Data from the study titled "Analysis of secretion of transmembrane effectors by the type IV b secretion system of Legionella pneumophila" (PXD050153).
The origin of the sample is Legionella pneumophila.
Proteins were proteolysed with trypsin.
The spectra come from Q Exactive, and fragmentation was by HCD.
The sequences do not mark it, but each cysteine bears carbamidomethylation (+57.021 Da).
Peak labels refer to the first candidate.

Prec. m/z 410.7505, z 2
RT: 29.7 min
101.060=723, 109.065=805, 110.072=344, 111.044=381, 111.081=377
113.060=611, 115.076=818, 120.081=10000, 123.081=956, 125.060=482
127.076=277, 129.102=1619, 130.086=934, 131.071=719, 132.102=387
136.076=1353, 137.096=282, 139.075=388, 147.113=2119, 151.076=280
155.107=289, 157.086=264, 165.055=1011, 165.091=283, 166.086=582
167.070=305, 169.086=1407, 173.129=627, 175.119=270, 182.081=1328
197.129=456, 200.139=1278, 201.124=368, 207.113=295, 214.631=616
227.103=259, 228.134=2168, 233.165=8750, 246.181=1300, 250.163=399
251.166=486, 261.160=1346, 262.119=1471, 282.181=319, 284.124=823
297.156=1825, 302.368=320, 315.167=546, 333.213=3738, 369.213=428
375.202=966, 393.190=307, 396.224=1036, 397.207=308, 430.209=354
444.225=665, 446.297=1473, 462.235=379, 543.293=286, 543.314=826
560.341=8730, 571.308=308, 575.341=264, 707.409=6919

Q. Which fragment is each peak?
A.
  120.081 imm. F
  129.102 y1-H2O
  130.086 y1-NH3
  147.113 y1
  173.129 int. IS-CO
  200.139 int. NI-CO
  201.124 int. IS
  228.134 int. NI
  233.165 a2
  246.181 y2
  261.160 b2
  262.119 int. FN
  297.156 int. NIS-H2O
  315.167 int. NIS
  333.213 y3
  375.202 b3
  446.297 y4
  462.235 int. FNIS
  543.314 y5-NH3
  560.341 y5
  707.409 y6

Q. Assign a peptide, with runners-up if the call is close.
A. LFNISVK
Estimated confidence: high, 99%
Close rivals: none

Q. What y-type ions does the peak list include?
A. y1, y2, y3, y4, y5 and y6.